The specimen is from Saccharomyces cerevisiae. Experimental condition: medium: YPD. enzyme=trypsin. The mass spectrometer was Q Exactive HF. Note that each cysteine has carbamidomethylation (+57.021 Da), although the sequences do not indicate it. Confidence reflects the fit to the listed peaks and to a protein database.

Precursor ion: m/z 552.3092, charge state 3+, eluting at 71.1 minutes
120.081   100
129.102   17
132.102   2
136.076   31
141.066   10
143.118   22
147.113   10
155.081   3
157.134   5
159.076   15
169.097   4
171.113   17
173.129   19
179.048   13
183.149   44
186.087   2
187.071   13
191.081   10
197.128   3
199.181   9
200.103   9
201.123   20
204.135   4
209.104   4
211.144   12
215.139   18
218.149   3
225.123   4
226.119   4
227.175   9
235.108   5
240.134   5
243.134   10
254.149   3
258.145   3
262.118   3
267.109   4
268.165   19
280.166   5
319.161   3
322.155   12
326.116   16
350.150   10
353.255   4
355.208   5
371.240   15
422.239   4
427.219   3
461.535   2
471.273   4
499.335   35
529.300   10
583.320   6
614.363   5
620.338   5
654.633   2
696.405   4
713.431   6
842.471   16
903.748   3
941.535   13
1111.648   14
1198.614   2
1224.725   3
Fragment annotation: 371.240: y3 +PVR, 499.335: y4 +K, 614.363: y5 +D, 713.431: y6 +V, 842.471: y7 +E, 941.535: y8 +V, 471.273: y8++, 1111.648: y10 +GI, 1224.725: y11 +I, 187.071: b2 +GE, 696.405: y6-NH3, 159.076: a2, 268.165: internal-PIG, 120.081: imm F
Top candidate: GEFPIGIVEVDKPVR
ID confidence: 99%
Molecular formula: C76H123N19O22 | Share of listed intensity explained: 38% | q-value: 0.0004 | Taxon: Saccharomyces cerevisiae